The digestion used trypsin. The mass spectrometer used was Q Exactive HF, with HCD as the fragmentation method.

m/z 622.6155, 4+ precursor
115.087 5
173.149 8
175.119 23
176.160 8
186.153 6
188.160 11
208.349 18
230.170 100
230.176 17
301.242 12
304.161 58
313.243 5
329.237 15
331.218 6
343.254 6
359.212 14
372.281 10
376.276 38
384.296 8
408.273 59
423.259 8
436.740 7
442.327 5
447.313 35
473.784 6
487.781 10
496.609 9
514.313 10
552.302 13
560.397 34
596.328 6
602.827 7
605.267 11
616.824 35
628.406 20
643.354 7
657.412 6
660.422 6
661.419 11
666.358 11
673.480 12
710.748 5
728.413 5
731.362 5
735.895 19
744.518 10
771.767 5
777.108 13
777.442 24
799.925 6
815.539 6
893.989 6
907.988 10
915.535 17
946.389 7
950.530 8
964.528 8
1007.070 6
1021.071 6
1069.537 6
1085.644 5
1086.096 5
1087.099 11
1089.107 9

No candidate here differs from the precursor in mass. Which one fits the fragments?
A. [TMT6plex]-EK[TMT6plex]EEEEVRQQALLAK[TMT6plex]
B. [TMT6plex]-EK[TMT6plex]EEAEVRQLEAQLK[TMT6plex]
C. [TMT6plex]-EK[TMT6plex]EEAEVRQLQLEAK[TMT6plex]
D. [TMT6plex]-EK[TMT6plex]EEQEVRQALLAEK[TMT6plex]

Option A, [TMT6plex]-EK[TMT6plex]EEEEVRQQALLAK[TMT6plex].

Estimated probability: 99%
Identified fragments:
  376.276 y1
  447.313 y2
  560.397 y3
  673.480 y4
  744.518 y5
  628.406 y9++
  359.212 b1
  423.259 b3++
  487.781 b4++
  552.302 b5++
  616.824 b6++
  666.358 b7++
  496.609 b8+++
  907.988 b11++
  964.528 b12++
  643.354 b12+++
  1021.071 b13++
  735.895 b8-NH3++
  799.925 b9-NH3++
  331.218 a1
  230.170 tag ion